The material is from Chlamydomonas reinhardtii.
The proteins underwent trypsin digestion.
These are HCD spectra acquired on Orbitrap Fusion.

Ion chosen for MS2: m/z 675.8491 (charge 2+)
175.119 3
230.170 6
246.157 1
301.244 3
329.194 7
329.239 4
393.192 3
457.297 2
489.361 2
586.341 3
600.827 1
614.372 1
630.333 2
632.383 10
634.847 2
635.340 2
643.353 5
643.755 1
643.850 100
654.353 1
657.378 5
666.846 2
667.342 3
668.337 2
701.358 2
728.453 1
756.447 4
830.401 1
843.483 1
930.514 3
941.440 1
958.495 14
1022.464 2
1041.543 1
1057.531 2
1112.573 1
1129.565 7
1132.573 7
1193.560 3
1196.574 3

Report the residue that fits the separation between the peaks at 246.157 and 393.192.
The gap comes to 147.035. The residue that fits is methionine (M) with oxidation, residue mass 147.035.

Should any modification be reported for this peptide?
Yes: a TMT 6/10/11-plex tag on the N-terminus and oxidation on M8.

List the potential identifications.
[TMT6plex]-VQEAVSDM[Oxidation]AR (0.99)

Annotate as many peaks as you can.
175.119 = y1, 230.170 = tag ion, 246.157 = y2, 301.244 = a1, 329.194 = y3-CH4SO, 329.239 = b1, 393.192 = y3, 457.297 = b2, 586.341 = b3, 643.850 = p-CH4SO++, 657.378 = b4, 666.846 = p-H2O++, 667.342 = p-NH3++, 701.358 = y7-CH4SO, 728.453 = a5, 756.447 = b5, 830.401 = y8-CH4SO, 843.483 = b6, 1022.464 = y9, 1041.543 = b8-CH4SO, 1112.573 = b9-CH4SO

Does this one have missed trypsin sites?
The peptide contains none.

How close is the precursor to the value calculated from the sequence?
The theoretical value, m/z 675.8479, yields a relative error of +1.8 ppm.

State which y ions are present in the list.
y1, y2, y3 and y9.